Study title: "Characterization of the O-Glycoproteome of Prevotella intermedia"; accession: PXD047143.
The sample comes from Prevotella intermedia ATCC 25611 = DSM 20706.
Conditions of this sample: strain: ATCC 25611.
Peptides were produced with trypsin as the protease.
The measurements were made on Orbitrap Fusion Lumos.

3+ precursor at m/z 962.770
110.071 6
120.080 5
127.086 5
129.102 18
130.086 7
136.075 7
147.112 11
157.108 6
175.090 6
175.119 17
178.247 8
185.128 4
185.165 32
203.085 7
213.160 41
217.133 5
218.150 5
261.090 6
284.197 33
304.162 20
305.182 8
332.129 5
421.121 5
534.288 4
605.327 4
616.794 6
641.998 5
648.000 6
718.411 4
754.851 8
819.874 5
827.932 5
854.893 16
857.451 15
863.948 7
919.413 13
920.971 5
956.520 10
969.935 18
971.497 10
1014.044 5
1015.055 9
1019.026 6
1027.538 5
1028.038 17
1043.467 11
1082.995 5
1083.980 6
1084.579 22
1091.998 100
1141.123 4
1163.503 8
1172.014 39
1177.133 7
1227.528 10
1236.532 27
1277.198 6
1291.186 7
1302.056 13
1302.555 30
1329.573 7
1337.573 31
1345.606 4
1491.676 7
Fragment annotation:
imm(F)	120.080
y1-H2O	157.108
internal AM-CO	175.090
y1	175.119
internal LA	185.128
a2	185.165
internal AM	203.085
b2	213.160
internal ME	261.090
b3	284.197
y2	304.162
internal AME	332.129
internal MEC[Carbamidomethyl]	421.121
y10^2	616.794
y12^2	754.851
y14^2	854.893
y15^2	919.413
y16^2	969.935
y17^2	1043.467
y18-H2O^2	1082.995
y18^2	1091.998
y19-NH3^2	1163.503
y19^2	1172.014
y20^2	1236.532
y21^2	1302.056
y21^2 iso1	1302.555
y22^2	1337.573
y12-NH3	1491.676
Best hit: VLAMEC[Carbamidomethyl]PFTEAEFENTGREELEER (99%)
PTMs: carbamidomethylation on C6
Chemical formula: C122H188N32O45S2
Calculated mass: 2885.2848 Da
Explained intensity: 65%
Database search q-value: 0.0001
Protein: Protein translocase subunit SecA (secA, A0A0T7APW0)
Protein positions: 874-897
Organism: Prevotella intermedia
Order not shown by the fragments: V1-L2, A11-E12, F13-E14, N15-E22